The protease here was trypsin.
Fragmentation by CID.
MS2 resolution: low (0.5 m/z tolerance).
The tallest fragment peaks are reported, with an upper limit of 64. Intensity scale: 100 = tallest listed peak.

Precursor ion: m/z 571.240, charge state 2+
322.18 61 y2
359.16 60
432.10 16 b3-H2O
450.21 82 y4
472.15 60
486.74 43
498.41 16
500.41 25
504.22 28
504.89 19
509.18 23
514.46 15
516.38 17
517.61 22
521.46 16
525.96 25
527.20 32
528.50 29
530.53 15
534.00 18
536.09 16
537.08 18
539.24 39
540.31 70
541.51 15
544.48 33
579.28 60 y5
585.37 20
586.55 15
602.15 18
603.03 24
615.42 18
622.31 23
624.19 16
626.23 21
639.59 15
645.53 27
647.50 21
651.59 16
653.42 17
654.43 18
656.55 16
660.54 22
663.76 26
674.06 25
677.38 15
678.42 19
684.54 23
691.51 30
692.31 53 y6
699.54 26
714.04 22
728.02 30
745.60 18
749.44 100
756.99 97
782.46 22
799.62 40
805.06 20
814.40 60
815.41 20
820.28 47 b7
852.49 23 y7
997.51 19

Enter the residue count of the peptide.
9 residues in total.

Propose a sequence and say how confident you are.
[Formyl]-TC[Carbamidomethyl]C[Carbamidomethyl]LEGAFR (85%)

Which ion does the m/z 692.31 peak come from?
The peak at m/z 692.31 is the ion y6, which here means the last 6 residues (LEGAFR), charge 1+.

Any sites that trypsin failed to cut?
The peptide contains none.

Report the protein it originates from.
Voltage-dependent calcium channel gamma-3 subunit (Cacng3, Q9JJV5, Mus musculus), residues 66 to 74.